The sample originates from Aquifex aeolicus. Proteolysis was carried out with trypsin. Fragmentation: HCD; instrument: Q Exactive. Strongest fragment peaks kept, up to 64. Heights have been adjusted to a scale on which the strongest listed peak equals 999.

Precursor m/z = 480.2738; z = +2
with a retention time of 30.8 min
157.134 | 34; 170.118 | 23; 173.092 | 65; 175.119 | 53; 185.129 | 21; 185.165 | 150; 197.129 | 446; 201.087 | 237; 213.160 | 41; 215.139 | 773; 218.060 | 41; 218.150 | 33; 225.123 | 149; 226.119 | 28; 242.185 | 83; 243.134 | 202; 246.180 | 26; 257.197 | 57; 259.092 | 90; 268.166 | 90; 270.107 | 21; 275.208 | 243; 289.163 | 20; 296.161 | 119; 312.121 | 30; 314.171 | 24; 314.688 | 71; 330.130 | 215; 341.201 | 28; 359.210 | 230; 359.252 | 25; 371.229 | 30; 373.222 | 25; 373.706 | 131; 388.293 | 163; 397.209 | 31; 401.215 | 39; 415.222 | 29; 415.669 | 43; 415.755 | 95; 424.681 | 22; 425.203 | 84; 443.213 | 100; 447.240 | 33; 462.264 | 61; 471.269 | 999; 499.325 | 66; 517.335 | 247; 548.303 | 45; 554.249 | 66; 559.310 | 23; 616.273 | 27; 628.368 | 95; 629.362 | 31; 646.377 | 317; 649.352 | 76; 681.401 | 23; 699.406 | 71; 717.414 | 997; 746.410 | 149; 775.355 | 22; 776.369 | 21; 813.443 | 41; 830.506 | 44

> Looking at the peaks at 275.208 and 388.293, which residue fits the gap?
Measured gap 113.085 versus residue mass 113.084: a match to leucine or isoleucine (L/I).

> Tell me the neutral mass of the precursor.
Computed: 958.533 Da. Method: (m/z − 1.00728) × 2.

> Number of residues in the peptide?
It has 8 residues.

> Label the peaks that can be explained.
275.208 is y2, 388.293 is y3, 517.335 is y4, 646.377 is y5, 717.414 is y6, 359.210 is y6(2+), 830.506 is y7, 415.755 is y7(2+), 243.134 is b2, 314.171 is b3, 443.213 is b4, 813.443 is b7, 257.197 is y2-H2O, 499.325 is y4-H2O, 628.368 is y5-H2O, 314.688 is y5-H2O(2+), 699.406 is y6-H2O, 225.123 is b2-H2O, 296.161 is b3-H2O, 425.203 is b4-H2O, 554.249 is b5-H2O, 215.139 is a2, 415.222 is a4, 471.269 is precursor-H2O(2+), 157.134 is LA-CO internal, 173.092 is AE-CO internal, 185.129 is LA internal, 201.087 is AE internal, 242.185 is IK internal, 259.092 is EE internal, 312.121 is AEE-H2O internal, 330.130 is AEE internal, 371.229 is EIK internal

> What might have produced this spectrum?
ELAEEIKK [99%]

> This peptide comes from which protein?
Ribonucleoside-diphosphate reductase subunit alpha (nrdA, O66503), residues 660 to 667.

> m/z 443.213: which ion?
Peak m/z 443.213 -> b4: the first 4 residues (ELAE), charge 1+.